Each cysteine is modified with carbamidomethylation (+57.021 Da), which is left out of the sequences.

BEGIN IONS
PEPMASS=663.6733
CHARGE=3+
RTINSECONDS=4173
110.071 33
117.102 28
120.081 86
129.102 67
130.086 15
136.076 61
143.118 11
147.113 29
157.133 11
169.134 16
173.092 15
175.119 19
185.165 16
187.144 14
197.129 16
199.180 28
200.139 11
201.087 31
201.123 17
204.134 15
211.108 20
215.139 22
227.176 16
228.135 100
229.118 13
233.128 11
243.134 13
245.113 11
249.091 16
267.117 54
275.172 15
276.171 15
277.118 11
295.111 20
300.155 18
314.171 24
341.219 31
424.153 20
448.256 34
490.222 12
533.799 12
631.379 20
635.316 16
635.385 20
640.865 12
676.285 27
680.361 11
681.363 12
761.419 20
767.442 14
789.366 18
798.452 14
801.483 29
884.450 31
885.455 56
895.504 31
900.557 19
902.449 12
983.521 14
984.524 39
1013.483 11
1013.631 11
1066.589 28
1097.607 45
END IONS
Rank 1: M[Oxidation]EM[Oxidation]TALTIGELHELLAGK
Chance of being right: 0.90
Also possible: none in contention
PTMs: oxidation on M1 and oxidation on M3 | Formula: C85H145N21O29S2 | Theoretical neutral mass: 1987.9959 Da | Bond coverage: 6 of 17 | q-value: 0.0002 | Order not shown by the fragments: M1-L6, T7-I8, G9-L11, H12-L15
Peaks accounted for:
m/z 110.07: immonium H
m/z 129.10: y1-H2O
m/z 130.09: y1-NH3
m/z 147.11: y1
m/z 204.13: y2
m/z 249.09: a2
m/z 275.17: y3
m/z 533.80: y10²⁺
m/z 640.87: y12²⁺
m/z 767.44: y7
m/z 1066.59: y10
Probable second peptide in the scan: VQLVGFGTFEVK (2+, m/z 662.37): b2 228.14, b3 341.22, y6 680.36, y8 884.45, y9 983.52

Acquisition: Protease for the digest: trypsin. The mass spectrometer used was Orbitrap Exploris 480, with HCD as the fragmentation method.